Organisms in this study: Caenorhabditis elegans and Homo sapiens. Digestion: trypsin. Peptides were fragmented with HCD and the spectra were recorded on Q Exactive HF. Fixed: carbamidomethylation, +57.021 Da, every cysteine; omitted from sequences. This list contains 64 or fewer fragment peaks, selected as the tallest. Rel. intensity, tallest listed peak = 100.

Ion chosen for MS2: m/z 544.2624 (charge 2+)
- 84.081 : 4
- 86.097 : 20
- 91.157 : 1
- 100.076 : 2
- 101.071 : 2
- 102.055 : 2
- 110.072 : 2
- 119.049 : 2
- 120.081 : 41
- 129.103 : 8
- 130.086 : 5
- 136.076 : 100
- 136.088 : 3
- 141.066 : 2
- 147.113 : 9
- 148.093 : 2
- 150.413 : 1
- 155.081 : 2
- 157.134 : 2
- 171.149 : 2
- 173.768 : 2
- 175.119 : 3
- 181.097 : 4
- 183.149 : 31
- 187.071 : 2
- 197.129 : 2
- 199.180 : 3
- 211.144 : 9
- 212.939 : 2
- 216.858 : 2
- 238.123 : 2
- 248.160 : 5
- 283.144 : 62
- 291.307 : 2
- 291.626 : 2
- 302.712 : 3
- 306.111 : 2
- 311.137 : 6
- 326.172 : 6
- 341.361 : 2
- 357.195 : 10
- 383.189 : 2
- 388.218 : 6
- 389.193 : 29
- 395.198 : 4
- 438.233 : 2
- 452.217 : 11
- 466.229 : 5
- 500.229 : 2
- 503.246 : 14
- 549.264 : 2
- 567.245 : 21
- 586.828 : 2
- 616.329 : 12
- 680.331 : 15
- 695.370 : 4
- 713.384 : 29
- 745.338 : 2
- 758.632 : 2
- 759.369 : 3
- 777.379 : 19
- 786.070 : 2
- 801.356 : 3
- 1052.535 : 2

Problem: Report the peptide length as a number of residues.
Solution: A total of 9 residues.

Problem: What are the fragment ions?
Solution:
mz,ion
136.076,immonium Y
283.144,a2
120.081,immonium F
183.149,internal PL-28
389.193,y7^2
713.384,y7-64
567.245,y5
86.097,immonium L/I
777.379,y7
680.331,y6
503.246,y5-64
616.329,y6-64
452.217,y4
357.195,y7-64^2
147.113,y1
211.144,internal PL
129.103,y1-18
388.218,y4-64
311.137,b2
326.172,internal PLD
130.086,y1-17
248.160,y2
84.081,immonium K-17
395.198,y3
759.369,y7-18
306.111,internal GM(+15.99)T

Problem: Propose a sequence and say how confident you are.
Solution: YFPLDGM(+15.99)TK [99%]

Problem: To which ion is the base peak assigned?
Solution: The peak at m/z 136.076 is assigned to immonium Y, which represents the immonium ion of tyrosine.

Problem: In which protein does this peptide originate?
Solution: Probable arginine kinase F46H5.3 (F46H5.3, Q10454, Caenorhabditis elegans), residues 208 to 216.